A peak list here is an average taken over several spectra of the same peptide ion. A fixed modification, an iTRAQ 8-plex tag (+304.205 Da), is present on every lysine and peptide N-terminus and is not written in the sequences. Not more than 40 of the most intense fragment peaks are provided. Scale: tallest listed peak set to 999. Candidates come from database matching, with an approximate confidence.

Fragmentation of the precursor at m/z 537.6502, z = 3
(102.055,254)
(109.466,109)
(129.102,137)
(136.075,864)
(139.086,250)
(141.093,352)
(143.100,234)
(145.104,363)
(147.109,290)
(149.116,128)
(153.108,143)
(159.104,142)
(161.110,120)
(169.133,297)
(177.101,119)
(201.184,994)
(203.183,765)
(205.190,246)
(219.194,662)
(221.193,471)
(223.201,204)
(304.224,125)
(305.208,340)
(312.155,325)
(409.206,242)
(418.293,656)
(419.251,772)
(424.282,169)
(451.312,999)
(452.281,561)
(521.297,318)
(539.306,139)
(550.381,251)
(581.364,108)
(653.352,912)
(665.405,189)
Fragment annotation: [(451.312, "y1+"), (550.381, "y2+"), (665.405, "y3+"), (452.281, "b1+"), (539.306, "b2+"), (653.352, "b3+"), (521.297, "b2-H2O+"), (424.282, "a1+"), (312.155, "int. PVD"), (409.206, "int. PPVD"), (305.208, "tag ion")]
Candidate sequences:
1) FSNPPVDVK: 99%
Chemical formula: C60[13C]14H119N17[15N]2O20
Explained intensity: 34%
Residues whose order the peaks leave open: P4-V6

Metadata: The sample is from Arabidopsis thaliana. These are HCD spectra.